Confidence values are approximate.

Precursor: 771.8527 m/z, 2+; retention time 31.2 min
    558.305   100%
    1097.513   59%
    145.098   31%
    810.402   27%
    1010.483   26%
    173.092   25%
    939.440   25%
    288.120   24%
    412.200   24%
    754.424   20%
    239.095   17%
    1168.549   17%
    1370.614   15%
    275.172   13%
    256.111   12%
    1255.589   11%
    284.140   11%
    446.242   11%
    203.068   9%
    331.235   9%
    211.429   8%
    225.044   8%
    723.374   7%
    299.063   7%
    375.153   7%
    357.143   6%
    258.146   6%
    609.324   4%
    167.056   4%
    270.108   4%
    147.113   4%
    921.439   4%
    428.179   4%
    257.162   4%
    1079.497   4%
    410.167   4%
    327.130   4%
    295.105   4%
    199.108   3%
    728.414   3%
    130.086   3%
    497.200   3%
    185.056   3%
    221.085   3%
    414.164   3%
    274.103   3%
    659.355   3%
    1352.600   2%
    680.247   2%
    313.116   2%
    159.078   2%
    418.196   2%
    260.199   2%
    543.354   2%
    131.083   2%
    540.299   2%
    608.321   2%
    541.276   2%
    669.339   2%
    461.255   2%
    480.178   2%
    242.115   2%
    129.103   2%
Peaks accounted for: 147.113 [y1 +K], 260.199 [y2 +L], 331.235 [y3 +A], 609.324 [y5 +YD], 723.374 [y6 +N], 810.402 [y7 +S], 939.440 [y8 +E], 1010.483 [y9 +A], 1097.513 [y10 +S], 1168.549 [y11 +A], 1255.589 [y12 +S], 1370.614 [y13 +D], 173.092 [b2 +TA], 288.120 [b3 +D], 375.153 [b4 +S], 129.103 [y1-H2O], 130.086 [y1-NH3], 921.439 [y8-H2O], 1079.497 [y10-H2O], 1352.600 [y13-H2O], 270.108 [b3-H2O], 357.143 [b4-H2O], 428.179 [b5-H2O], 145.098 [a2], 131.083 [int SA-CO], 159.078 [int SA], 185.056 [int DS-H2O], 203.068 [int DS], 274.103 [int ADS]
Best hit: TADSASAESNYDALK, secure
Share of listed intensity explained: 53%; Bonds covered: 12 of 14; Protein: Chaperone protein ClpB (clpB, Q57B27); Organism: Brucella abortus

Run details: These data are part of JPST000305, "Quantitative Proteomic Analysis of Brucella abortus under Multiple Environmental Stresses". In terms of species, the sample is from Brucella abortus. Sample details: strain: 104-M; material: cells. The peptides come from proteins digested with trypsin. For these measurements the instrument was Q Exactive.